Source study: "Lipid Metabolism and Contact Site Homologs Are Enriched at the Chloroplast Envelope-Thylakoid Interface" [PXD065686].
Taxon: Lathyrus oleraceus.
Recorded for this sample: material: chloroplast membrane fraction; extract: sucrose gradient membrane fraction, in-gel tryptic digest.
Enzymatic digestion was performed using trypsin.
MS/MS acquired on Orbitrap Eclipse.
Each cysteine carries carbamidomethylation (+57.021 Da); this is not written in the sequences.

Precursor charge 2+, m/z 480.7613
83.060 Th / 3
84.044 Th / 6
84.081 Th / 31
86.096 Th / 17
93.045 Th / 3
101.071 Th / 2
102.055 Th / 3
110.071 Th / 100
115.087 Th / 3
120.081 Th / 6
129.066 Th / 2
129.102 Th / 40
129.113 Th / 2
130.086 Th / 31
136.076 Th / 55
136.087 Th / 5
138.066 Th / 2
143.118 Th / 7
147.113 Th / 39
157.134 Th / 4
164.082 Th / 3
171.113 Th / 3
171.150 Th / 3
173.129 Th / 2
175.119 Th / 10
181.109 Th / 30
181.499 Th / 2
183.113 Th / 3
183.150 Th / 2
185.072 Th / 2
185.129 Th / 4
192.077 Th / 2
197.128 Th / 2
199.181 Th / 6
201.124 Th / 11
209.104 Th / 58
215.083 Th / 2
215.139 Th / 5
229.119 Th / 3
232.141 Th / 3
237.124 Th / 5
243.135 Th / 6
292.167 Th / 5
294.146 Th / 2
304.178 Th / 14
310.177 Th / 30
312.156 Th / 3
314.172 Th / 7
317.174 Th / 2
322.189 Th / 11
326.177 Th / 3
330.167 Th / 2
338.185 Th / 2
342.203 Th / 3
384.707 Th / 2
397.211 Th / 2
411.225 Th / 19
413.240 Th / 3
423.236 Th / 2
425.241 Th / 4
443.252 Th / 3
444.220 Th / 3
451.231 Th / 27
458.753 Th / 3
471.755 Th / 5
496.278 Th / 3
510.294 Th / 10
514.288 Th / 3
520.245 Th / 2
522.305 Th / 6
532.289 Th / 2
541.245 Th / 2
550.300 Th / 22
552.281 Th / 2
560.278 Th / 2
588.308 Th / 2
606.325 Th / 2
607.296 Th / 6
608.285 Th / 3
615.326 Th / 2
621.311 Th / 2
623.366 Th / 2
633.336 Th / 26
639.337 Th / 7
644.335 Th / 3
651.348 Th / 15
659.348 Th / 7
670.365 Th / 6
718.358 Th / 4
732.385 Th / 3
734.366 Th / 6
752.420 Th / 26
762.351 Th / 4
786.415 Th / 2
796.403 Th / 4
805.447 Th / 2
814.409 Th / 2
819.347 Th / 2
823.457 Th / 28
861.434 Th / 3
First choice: HALEVTYK (very high, 99%)
PTMs: none
Theoretical neutral mass: 959.5076 Da
Precursor mass error: +0.4 ppm
Stretches of unproven order: none
Identified fragments:
y1	147.11
y2	310.18
y3	411.23
y4	510.29
y5	639.34
y6	752.42
y7	823.46
b2	209.10
b3	322.19
b4	451.23
b5	550.30
b6	651.35
b6++	326.18
b7	814.41
y1-H2O	129.10
y1-NH3	130.09
y2-H2O	292.17
y7-H2O	805.45
b3-H2O	304.18
b5-H2O	532.29
b6-H2O	633.34
b6-H2O++	317.17
b7-H2O	796.40
a2	181.11
a4	423.24
a5	522.31
a7	786.42
p-H2O++	471.76
int(AL-CO)	157.13
int(VT-CO)	173.13
int(VT-H2O)	183.11
int(AL)	185.13
int(VT)	201.12
int(LE-CO)	215.14
int(EV)	229.12
int(LE)	243.14
int(EVT-H2O)	312.16
int(ALE)	314.17
int(EVT)	330.17
int(LEV)	342.20
int(ALEV)	413.24
int(LEVT)	443.25
imm. E-H2O	84.04
imm. K-NH3	84.08
imm. L/I	86.10
imm. E	102.06
imm. H	110.07
imm. Y	136.08